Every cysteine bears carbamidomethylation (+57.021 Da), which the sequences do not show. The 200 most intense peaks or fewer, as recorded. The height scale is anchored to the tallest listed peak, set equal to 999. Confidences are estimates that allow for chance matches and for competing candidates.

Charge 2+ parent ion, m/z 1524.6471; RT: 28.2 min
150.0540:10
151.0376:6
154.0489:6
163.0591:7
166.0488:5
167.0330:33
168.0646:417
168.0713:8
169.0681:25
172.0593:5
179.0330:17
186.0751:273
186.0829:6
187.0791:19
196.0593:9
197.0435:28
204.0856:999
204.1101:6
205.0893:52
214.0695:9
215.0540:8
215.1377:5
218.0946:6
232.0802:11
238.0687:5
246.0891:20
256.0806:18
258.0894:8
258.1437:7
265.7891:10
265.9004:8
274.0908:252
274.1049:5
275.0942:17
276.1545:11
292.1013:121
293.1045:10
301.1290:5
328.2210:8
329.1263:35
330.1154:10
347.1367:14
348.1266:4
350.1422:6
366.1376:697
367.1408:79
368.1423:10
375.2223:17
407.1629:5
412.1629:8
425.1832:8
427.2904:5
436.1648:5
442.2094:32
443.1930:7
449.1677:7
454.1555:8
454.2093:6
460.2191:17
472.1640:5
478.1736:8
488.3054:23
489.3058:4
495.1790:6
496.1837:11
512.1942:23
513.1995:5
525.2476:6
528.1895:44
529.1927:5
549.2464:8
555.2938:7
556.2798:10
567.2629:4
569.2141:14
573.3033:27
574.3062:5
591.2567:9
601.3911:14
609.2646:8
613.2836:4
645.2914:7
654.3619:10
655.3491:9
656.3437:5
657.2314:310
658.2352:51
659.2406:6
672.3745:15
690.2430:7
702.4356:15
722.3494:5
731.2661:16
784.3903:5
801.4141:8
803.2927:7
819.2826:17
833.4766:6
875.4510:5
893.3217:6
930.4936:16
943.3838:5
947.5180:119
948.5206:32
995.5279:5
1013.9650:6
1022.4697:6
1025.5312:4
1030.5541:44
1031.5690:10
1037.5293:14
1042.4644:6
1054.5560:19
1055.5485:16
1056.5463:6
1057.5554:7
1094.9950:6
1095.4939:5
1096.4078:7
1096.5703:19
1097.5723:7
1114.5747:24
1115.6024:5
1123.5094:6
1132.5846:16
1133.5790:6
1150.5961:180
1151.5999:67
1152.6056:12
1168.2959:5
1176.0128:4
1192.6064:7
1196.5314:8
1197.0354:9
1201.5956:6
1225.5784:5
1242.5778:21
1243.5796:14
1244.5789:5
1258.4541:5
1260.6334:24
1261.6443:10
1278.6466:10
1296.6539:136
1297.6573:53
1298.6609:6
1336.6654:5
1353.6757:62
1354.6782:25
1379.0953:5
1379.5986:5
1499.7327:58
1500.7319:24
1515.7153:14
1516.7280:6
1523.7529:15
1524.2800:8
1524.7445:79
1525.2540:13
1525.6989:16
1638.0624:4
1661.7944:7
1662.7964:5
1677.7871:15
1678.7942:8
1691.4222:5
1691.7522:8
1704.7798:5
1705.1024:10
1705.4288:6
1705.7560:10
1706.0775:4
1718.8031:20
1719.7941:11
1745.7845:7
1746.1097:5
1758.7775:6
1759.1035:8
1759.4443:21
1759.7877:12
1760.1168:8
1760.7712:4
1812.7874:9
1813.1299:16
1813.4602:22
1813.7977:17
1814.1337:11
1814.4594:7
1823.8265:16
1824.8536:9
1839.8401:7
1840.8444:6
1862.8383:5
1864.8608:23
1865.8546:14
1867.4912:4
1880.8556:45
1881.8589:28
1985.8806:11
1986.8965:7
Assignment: N[+2100.7615]MTLLVEK (fairly confident, 90%)
Chemical formula: C122H206N16O70S
Theoretical neutral mass: 3047.2772 Da
Explained intensity: 75%
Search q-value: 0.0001
Order not fixed by the main ion series: N1-M2, E7-K8
Fragment annotation:
276.1545: y2
375.2223: y3
488.3054: y4
601.3911: y5
702.4356: y6
246.0891: b2
347.1367: b3
460.2191: b4
573.3033: b5
672.3745: b6
258.1437: y2-H2O
329.1263: b3-H2O
442.2094: b4-H2O
556.2798: b5-NH3
168.0646: oxonium HexNAc-2H2O
186.0751: oxonium HexNAc-H2O
204.0856: oxonium HexNAc
274.0908: oxonium NeuAc-H2O
292.1013: oxonium NeuAc
366.1376: oxonium HexHexNAc
512.1942: oxonium HexHexNAcFuc
528.1895: oxonium Hex2HexNAc
657.2314: oxonium HexHexNAcNeuAc
947.5180: Y0
1150.5961: Y1
1296.6539: Y1+Fuc
1353.6757: Y2
1499.7327: Y2+Fuc
1515.7153: Y3
1677.7871: Y4
215.1377: TL internal
328.2210: TLL internal
427.2904: TLLV internal
169.0681: oxonium HexNAc-2H2O 13C
187.0791: oxonium HexNAc-H2O 13C
205.0893: oxonium HexNAc 13C
275.0942: oxonium NeuAc-H2O 13C
293.1045: oxonium NeuAc 13C
367.1408: oxonium HexHexNAc 13C
368.1423: oxonium HexHexNAc 13C2
489.3058: y4 13C
513.1995: oxonium HexHexNAcFuc 13C
529.1927: oxonium Hex2HexNAc 13C
574.3062: b5 13C
658.2352: oxonium HexHexNAcNeuAc 13C
659.2406: oxonium HexHexNAcNeuAc 13C2
948.5206: Y0 13C
1151.5999: Y1 13C
1152.6056: Y1 13C2
1297.6573: Y1+Fuc 13C
1298.6609: Y1+Fuc 13C2
1354.6782: Y2 13C
1500.7319: Y2+Fuc 13C
1516.7280: Y3 13C
1678.7942: Y4 13C

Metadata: Protease used: trypsin. The method of fragmentation was HCD.